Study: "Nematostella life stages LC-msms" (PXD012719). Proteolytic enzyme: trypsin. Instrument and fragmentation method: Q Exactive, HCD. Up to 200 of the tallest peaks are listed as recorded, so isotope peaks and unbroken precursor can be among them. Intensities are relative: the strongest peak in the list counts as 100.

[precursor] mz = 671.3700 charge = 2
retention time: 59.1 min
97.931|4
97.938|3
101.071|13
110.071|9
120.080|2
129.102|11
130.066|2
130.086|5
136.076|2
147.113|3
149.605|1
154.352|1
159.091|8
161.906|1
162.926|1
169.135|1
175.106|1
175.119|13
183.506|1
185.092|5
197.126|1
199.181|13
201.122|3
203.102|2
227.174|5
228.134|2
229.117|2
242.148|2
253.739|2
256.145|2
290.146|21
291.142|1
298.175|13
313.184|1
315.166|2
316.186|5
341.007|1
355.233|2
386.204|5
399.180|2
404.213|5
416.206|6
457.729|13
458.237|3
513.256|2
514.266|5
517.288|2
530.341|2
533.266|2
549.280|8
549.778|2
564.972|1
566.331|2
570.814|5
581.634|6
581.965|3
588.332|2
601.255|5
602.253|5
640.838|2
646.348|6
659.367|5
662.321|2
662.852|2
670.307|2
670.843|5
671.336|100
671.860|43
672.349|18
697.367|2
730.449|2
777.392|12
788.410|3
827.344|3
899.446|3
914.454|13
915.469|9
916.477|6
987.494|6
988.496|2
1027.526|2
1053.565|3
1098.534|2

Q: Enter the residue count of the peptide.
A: It has 12 residues.

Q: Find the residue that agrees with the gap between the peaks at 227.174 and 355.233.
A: The residue matching the gap of 128.059 is glutamine (Q), residue mass 128.059.

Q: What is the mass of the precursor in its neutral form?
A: 1340.725 Da, where the mass equals 2 times (m/z − 1.00728).

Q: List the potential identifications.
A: LLQAQEAAIEQK, 0.99

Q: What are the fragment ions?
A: 147.113 = y1, 404.213 = y3, 517.288 = y4, 588.332 = y5, 659.367 = y6, 788.410 = y7, 987.494 = y9, 227.174 = b2, 355.233 = b3, 129.102 = y1-H2O, 130.086 = y1-NH3, 386.204 = y3-H2O, 899.446 = y8-NH3, 1098.534 = y10-NH3, 549.280 = y10-H2O 2+, 199.181 = a2, 662.852 = prec-NH3 2+, 313.184 = internal-LQA, 101.071 = immonium Q, 549.778 = y10-H2O 2+ 13C, 988.496 = y9 13C